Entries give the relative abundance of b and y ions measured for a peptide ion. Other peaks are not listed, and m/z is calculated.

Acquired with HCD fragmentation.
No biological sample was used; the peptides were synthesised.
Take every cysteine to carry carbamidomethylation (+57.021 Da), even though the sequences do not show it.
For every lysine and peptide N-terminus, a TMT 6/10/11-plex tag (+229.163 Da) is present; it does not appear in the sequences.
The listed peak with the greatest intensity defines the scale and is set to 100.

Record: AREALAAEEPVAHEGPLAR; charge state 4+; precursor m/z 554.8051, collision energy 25
• 175.119 → 5 y1
• 293.679 → 3 b3 2+
• 329.198 → 3 b4 2+
• 385.740 → 2 b5 2+
• 390.212 → 45 y7 2+
• 421.258 → 2 b6 2+
• 425.730 → 28 y8 2+
• 456.293 → 8 y4
• 456.777 → 2 b7 2+
• 513.314 → 51 y5
• 521.298 → 17 b8 2+
• 523.791 → 35 y10 2+
• 525.621 → 39 b13 3+
• 544.290 → 5 y16 3+
• 568.635 → 62 b14 3+
• 585.819 → 100 b9 2+
• 587.642 → 18 b15 3+
• 588.312 → 13 y11 2+
• 634.346 → 16 b10 2+
• 642.357 → 48 y6
• 652.833 → 2 y12 2+
• 657.688 → 8 b17 3+
• 681.367 → 7 b18 3+
• 683.880 → 50 b11 2+
• 688.352 → 4 y13 2+
• 719.399 → 65 b12 2+
• 723.870 → 5 y14 2+
• 779.416 → 18 y7
• 780.412 → 9 y15 2+
• 787.928 → 2 b13 2+
• 815.931 → 2 y16 2+
• 850.453 → 16 y8
• 949.521 → 2 y9
• 1170.632 → 3 b9

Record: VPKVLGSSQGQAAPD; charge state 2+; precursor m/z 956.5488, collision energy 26
• 231.098 → 13 y2
• 302.135 → 3 y3
• 329.239 → 12 b1
• 677.927 → 3 b9 2+
• 706.437 → 2 b10 2+
• 770.467 → 13 b11 2+
• 805.985 → 31 b12 2+
• 841.504 → 100 b13 2+
• 882.618 → 1 b4
• 995.702 → 2 b5
• 1583.859 → 1 y14

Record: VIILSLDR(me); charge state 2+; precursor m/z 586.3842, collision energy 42
• 189.135 → 100 y1
• 304.162 → 4 y2
• 329.239 → 41 b1
• 417.246 → 4 y3
• 442.323 → 42 b2
• 504.278 → 7 y4
• 555.407 → 29 b3
• 617.362 → 10 y5
• 668.491 → 15 b4
• 730.446 → 8 y6
• 755.523 → 15 b5
• 843.530 → 17 y7
• 983.634 → 6 b7

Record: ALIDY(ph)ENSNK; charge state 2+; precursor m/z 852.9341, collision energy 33
• 301.207 → 88 b1
• 376.276 → 46 y1
• 414.291 → 100 b2
• 490.319 → 21 y2
• 527.375 → 52 b3
• 577.351 → 24 y3
• 642.402 → 92 b4
• 691.394 → 25 y4
• 702.834 → 1 y9 2+
• 820.436 → 13 y5
• 885.432 → 10 b5
• 1014.475 → 12 b6
• 1063.466 → 37 y6
• 1128.518 → 8 b7
• 1178.493 → 26 y7
• 1215.550 → 4 b8
• 1291.577 → 22 y8
• 1329.593 → 7 b9
• 1404.661 → 15 y9

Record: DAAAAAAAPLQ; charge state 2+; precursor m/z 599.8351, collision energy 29
• 147.076 → 58 y1
• 260.160 → 18 y2
• 345.197 → 8 b1
• 357.213 → 100 y3
• 416.234 → 3 b2
• 428.250 → 11 y4
• 487.271 → 8 b3
• 558.308 → 16 b4
• 629.346 → 26 b5
• 700.383 → 33 b6
• 771.420 → 61 b7
• 842.457 → 89 b8
• 1052.594 → 5 b10

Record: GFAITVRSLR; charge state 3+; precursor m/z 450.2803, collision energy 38
• 175.119 → 45 y1
• 266.172 → 2 y4 2+
• 287.192 → 7 b1
• 288.203 → 4 y2
• 315.706 → 6 y5 2+
• 366.230 → 4 y6 2+
• 375.235 → 22 y3
• 422.772 → 4 y7 2+
• 434.260 → 43 b2
• 458.290 → 8 y8 2+
• 487.803 → 11 b7 2+
• 505.297 → 100 b3
• 531.319 → 9 b8 2+
• 531.825 → 11 y9 2+
• 587.861 → 9 b9 2+
• 618.381 → 24 b4
• 630.405 → 1 y5
• 719.429 → 8 b5
• 731.452 → 3 y6
• 818.497 → 1 b6
• 844.536 → 1 y7
• 915.573 → 1 y8

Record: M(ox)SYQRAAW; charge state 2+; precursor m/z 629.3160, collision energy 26
• 205.097 → 40 y1
• 276.134 → 26 y2
• 377.206 → 23 b1
• 456.234 → 54 b5 2+
• 464.238 → 10 b2
• 491.753 → 30 b6 2+
• 527.271 → 100 b7 2+
• 627.301 → 22 b3
• 631.331 → 11 y5
• 755.360 → 13 b4
• 794.394 → 52 y6
• 881.426 → 79 y7
• 1053.535 → 13 b7

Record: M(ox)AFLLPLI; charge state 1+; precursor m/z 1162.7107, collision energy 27
• 342.239 → 4 y3
• 377.206 → 4 b1
• 448.243 → 5 b2
• 455.323 → 2 y4
• 595.311 → 14 b3
• 708.395 → 39 b4
• 821.479 → 100 b5
• 918.532 → 2 b6
• 1031.616 → 5 b7

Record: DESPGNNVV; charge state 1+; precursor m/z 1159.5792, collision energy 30
• 345.197 → 31 b1
• 474.240 → 52 b2
• 561.272 → 100 b3
• 599.315 → 58 y6
• 658.325 → 4 b4
• 686.347 → 11 y7
• 715.346 → 14 b5
• 815.389 → 2 y8
• 829.389 → 34 b6
• 943.432 → 64 b7
• 1042.500 → 61 b8

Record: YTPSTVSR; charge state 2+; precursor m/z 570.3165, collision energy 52
• 175.119 → 100 y1
• 262.151 → 18 y2
• 361.219 → 9 y3
• 393.234 → 74 b1
• 462.267 → 8 y4
• 494.281 → 88 b2
• 549.299 → 4 y5
• 646.352 → 21 y6
• 678.366 → 26 b4
• 779.414 → 8 b5